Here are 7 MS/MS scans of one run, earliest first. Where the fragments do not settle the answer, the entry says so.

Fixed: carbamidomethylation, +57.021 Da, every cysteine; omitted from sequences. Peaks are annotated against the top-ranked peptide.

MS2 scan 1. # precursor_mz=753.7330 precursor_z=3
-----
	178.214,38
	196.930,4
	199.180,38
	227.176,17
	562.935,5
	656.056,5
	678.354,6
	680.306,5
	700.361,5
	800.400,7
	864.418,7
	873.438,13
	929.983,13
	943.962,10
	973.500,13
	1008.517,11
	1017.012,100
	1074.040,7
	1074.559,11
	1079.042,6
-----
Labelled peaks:
873.438 → y14^2
929.983 → y15^2
973.500 → y16^2
1017.012 → y17^2
227.176 → b2
800.400 → y13-17^2
199.180 → a2
Peptide call: IISSIEQKEENKGGEDK(gg)LK (confidence 0.30) / IISSIEQKEENK(gg)GGEDKLK (confidence 0.25) / IISSIEQK(gg)EENKGGEDKLK (confidence 0.20) / IISSIEQKEENKGGEDKLK(gg) (confidence 0.10)
The fragments leave the site open.
Precursor neutral mass: 2258.177 Da

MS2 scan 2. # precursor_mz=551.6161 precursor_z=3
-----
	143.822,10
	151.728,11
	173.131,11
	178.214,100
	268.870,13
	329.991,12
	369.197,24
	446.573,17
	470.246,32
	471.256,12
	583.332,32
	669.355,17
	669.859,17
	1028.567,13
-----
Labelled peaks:
369.197 → y3
470.246 → y4
583.332 → y5
669.355 → y11^2
446.573 → y11^3
669.859 → y11^2 isotope
Peptide call: (pyro)-QGFPMK(gg)QGVLTHGR (confidence 0.90)
Monoisotopic mass: 1651.8253 Da; Cleavages seen: 4 of 13; Precursor neutral mass: 1651.826 Da

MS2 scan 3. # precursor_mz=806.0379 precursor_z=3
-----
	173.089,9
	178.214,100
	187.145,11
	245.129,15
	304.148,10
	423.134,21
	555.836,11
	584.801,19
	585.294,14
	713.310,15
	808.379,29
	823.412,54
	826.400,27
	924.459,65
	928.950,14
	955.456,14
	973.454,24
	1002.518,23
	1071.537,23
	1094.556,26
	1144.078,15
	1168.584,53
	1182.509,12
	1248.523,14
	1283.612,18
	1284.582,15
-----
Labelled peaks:
823.412 → y8
924.459 → y9
1071.537 → y10
1168.584 → y11
584.801 → y11^2
1283.612 → y12
713.310 → b5
826.400 → b6
973.454 → b7
1248.523 → b9
173.089 → y3-17^2
808.379 → b6-18
955.456 → b7-18
245.129 → int PF
304.148 → int TTT
423.134 → int FCD
Peptide call: EK(gg)DPEIFCDPFTSATTTTNK (confidence 0.90)
Monoisotopic mass: 2415.0900 Da; Cleavages seen: 8 of 19; Precursor neutral mass: 2415.092 Da

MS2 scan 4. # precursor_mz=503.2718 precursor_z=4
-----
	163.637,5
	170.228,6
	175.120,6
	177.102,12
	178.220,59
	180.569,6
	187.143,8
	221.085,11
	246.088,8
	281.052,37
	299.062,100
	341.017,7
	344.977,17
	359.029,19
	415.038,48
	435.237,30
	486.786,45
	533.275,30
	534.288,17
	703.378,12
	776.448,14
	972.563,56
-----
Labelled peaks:
175.120 → y1
435.237 → y3
776.448 → y5
972.563 → y7
486.786 → y7^2
533.275 → b5
703.378 → b7
Peptide call: KFGEAIGMGFPVK(gg)VPYR (confidence 0.90)
Monoisotopic mass: 2009.0557 Da; Cleavages seen: 6 of 16; Precursor neutral mass: 2009.058 Da

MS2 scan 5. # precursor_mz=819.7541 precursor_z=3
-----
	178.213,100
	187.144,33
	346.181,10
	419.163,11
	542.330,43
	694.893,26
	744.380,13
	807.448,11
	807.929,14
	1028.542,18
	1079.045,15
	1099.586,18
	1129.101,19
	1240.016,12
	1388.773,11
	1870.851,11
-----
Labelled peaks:
542.330 → y5
744.380 → y7
1028.542 → y10
1099.586 → y11
187.144 → a2
Peptide call: TISPMVMDAK(gg)AVAGNISDPGLQK (confidence 0.60) / anything else (confidence 0.40)
Precursor neutral mass: 2456.240 Da

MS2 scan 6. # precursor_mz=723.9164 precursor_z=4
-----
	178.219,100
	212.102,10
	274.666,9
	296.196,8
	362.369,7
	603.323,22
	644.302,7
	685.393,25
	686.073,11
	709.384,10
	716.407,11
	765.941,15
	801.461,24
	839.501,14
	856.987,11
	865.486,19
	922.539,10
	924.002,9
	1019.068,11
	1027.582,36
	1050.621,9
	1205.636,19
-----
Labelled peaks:
1205.636 → y9
603.323 → y9^2
716.407 → y11^2
765.941 → y12^2
801.461 → y13^2
865.486 → y14^2
1027.582 → y17^2
685.393 → y17^3
839.501 → b9
856.987 → y14-17^2
1019.068 → y17-17^2
296.196 → b3-18
709.384 → b8-17
212.102 → int PN
Peptide call: VTIAQGGVLPNIQAVLLPKK(gg)TESHHK (confidence 0.30) / VTIAQGGVLPNIQAVLLPK(gg)KTESHHK (confidence 0.25) / VTIAQGGVLPNIQAVLLPKKTESHHK(gg) (confidence 0.05) / anything else (confidence 0.40)
The fragments leave the site open.
Precursor neutral mass: 2891.636 Da

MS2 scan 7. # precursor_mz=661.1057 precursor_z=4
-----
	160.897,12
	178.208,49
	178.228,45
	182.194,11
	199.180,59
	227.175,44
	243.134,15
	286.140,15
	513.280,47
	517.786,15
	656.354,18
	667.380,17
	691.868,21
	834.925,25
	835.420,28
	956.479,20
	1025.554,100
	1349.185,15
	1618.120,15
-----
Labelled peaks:
667.380 → y5
1025.554 → y8
513.280 → y8^2
834.925 → y15^2
227.175 → b2
199.180 → a2
243.134 → int LE
286.140 → int GEV
835.420 → y15^2 isotope
Peptide call: LILEYVK(gg)ASEAGEVPFNHEILR (confidence 0.60) / anything else (confidence 0.40)
Precursor neutral mass: 2640.394 Da

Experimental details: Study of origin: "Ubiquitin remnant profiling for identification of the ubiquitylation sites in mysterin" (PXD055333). The origin of the sample is Homo sapiens. Conditions of this sample: strain: HEK293T; material: cells; extract: K-ε-GG ubiquitin remnant peptide enrichment. For digestion, trypsin was used. Note that the data were acquired on Orbitrap Fusion Lumos with HCD fragmentation.